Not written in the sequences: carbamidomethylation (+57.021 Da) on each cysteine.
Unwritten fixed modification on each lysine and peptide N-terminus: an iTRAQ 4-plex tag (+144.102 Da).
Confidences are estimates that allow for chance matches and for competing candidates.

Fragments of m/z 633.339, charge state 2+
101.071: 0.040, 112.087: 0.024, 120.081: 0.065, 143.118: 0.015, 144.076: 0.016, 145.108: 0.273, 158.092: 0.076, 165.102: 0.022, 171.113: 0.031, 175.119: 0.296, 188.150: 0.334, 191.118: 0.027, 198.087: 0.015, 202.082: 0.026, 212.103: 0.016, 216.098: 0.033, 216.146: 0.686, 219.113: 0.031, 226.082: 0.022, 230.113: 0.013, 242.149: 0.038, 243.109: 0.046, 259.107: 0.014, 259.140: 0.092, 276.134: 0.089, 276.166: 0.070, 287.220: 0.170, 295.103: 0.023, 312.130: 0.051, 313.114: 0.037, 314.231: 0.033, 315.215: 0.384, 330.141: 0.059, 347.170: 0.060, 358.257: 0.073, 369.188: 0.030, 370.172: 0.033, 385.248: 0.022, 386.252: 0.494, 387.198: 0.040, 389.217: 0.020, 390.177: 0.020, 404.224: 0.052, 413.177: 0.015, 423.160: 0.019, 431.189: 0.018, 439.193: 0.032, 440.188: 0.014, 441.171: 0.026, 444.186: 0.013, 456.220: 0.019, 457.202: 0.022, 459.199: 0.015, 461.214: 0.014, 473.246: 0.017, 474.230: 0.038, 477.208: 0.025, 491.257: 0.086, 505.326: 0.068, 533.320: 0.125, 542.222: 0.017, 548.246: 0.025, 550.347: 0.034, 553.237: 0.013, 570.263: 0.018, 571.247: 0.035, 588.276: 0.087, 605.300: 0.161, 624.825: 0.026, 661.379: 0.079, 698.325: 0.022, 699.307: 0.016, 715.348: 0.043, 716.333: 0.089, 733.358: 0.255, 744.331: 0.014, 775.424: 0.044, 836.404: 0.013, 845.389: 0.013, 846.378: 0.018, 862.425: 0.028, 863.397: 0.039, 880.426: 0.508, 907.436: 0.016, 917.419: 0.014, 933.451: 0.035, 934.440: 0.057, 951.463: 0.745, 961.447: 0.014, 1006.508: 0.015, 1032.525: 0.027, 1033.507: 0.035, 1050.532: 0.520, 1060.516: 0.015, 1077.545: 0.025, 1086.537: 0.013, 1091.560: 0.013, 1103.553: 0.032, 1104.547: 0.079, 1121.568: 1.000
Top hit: AVAFQNSQTR
Certainty: very strong
Modified residues: only the fixed ones; Elemental formula: C51[13C]3H88N17[15N]O17; Theoretical neutral mass: 1264.6646 Da; Explained intensity: 78%; Backbone bonds with an ion: 9 of 9; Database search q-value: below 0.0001; Protein's organism: Mus musculus; Order not fixed by the main ion series: none
Ions assigned:
mz,ion
951.463,y8
216.146,b1
1050.532,y9
880.426,y7
386.252,b3
315.215,b2
188.150,a1
175.119,y1
145.108,cleaved tag
733.358,y6
287.220,a2
605.300,y5
533.320,b4
259.140,y2-NH3
716.333,y6-NH3
276.134,FQ internal
588.276,y5-NH3
491.257,y4
661.379,b5
158.092,y1-NH3
358.257,a3
276.166,y2
505.326,a4
120.081,Imm-F
347.170,AFQ internal
330.141,QNS internal
934.440,y8-NH3
404.224,y3
312.130,QNS-H2O internal
243.109,QN internal
775.424,b6
715.348,y6-H2O
101.071,Imm-Q
387.198,y3-NH3
863.397,y7-NH3
474.230,y4-NH3
1033.507,y9-NH3
933.451,y8-H2O
216.098,SQ internal
219.113,AF internal
171.113,VA internal
191.118,AF-CO internal
1032.525,y9-H2O
202.082,NS internal
624.825,prec-NH3 2+
477.208,FQNS internal
112.087,Imm-R-NH3
390.177,FQN internal
431.189,NSQT internal
473.246,y4-H2O
212.103,QT-H2O internal
143.118,VA-CO internal
198.087,SQ-H2O internal
461.214,AFQN internal
1091.560,b9
230.113,QT internal

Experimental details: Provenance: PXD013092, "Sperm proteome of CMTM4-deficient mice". The sample comes from Mus musculus. Sample conditions: material: sperm; itraq mix: Cmtm4 knockout and wild type. Cleavage enzyme: trypsin. MS used: Q Exactive.